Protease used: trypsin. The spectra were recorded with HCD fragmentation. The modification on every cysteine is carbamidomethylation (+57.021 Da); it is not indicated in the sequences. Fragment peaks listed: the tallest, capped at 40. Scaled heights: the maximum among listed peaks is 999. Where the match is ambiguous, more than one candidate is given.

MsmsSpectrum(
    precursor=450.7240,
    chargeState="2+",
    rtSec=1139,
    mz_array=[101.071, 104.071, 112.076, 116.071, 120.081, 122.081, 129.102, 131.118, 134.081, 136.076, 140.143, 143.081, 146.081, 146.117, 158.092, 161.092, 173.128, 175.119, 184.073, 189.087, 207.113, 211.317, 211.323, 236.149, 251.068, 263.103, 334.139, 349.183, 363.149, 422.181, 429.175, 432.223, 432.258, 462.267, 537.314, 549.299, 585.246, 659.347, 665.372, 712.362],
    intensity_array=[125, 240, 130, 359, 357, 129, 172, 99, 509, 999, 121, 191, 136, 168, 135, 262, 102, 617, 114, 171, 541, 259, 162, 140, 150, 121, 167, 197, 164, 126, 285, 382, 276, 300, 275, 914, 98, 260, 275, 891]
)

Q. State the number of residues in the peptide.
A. 8 residues in total.

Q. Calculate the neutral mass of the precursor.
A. Neutral mass = 2 × (m/z − 1.00728) = 899.433 Da.

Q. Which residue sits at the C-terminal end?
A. Arginine, R.

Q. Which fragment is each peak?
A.
  175.119 y(1)+
  349.183 y(3)+
  462.267 y(4)+
  549.299 y(5)+
  712.362 y(6)+
  189.087 b(2)+
  158.092 y(1)-NH3+
  334.139 b(3)-H2O+
  161.092 a(2)+
  136.076 imm. Y

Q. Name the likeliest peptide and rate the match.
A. STYSLSSR (prob. 0.99)

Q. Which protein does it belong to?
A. Ig-like domain-containing protein (A0A8V0XLK0, Gallus gallus), residues 299 to 306; it is shared, with other genes numbering 1.